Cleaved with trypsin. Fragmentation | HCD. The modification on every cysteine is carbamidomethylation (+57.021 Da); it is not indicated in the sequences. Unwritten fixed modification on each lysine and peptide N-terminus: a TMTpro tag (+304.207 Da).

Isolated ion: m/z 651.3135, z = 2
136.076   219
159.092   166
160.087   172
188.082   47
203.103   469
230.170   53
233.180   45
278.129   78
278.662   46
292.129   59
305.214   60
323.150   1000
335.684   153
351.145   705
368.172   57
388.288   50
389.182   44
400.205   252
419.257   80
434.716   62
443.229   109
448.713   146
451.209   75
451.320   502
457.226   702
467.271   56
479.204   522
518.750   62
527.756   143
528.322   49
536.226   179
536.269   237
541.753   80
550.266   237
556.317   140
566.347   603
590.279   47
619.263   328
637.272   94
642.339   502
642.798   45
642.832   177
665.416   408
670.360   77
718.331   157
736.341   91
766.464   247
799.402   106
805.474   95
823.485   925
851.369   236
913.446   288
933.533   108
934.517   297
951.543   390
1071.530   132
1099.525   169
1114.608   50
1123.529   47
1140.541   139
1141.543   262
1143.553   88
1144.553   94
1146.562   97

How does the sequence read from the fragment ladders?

Precursor at m/z 651.3135 and 2+, hence neutral mass 1300.612 Da.

b series from the N-terminal end, starting value H+ (1.007):
b1 419.257: +418.250 = N with the terminal +304.21
b2 556.317: +137.060 = H
b3 670.360: +114.043 = N
b4 799.402: +129.042 = E
b5 913.446: +114.044 = N
b6 1099.525: +186.079 = W
Last b ion to MH+ minus water: 184.08 = a mass that would fit P + S

These steps get as far as NHNENW[gap 184.08], leaving the gaps open.

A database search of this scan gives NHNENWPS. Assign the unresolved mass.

184.08 Da is PS, whose residues add up to 184.085.
The whole peptide comes to 1300.612 Da, against 1300.612 measured.

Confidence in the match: 98%
Fragment matches: y2 +PS (203.103) | y3 +W (389.182) | b1 +N (419.257) | b2 +H (556.317) | b3 +N (670.360) | b4 +E (799.402) | b4++ (400.205) | b5 +N (913.446) | b5++ (457.226) | b6 +W (1099.525) | b6++ (550.266) | b5-NH3++ (448.713) | b6-NH3++ (541.753) | b7-NH3++ (590.279) | a2 (528.322) | a6 (1071.530) | parent-NH3++ (642.798) | immonium W (159.092) | whole tag (305.214)